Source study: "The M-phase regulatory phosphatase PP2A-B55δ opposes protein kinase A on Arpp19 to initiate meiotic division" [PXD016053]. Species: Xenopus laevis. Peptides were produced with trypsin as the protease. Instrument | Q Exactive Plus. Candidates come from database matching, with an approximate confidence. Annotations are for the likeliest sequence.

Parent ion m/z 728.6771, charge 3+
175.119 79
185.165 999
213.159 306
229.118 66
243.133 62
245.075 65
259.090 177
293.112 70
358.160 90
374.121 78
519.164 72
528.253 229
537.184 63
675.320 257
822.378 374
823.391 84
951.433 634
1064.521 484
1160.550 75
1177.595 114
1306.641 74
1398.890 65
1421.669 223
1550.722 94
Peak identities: 175.12 y1 +R, 528.25 y4 +SHE, 675.32 y5 +F, 951.43 y7 +EF, 1064.52 y8 +I, 1177.60 y9 +L, 1306.64 y10 +E, 1421.67 y11 +D, 1550.72 y12 +E, 213.16 b2 +IV, 185.17 a2, 229.12 internal VE, 243.13 internal EL, 245.08 internal ED, 259.09 internal EE, 293.11 internal EY, 358.16 internal VEE, 374.12 internal EDE, 537.18 internal EYED
Leading candidate: IVEEYEDELIEFFSHER (prob. 99%)
Elemental formula: C99H142N22O34 | Calculated mass: 2183.0059 Da | Error: +1.6 ppm | Bonds covered: 10 of 16 | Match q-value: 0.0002 | Protein match: Uncharacterized protein LOC734679 isoform X1 (cnpy2.L, A0A8J1M5U4) | Species: Xenopus laevis | Precursor neutral mass: 2183.009 Da | Order taken from the database: I1-V2, E3-Y5, E11-F12, S14-E16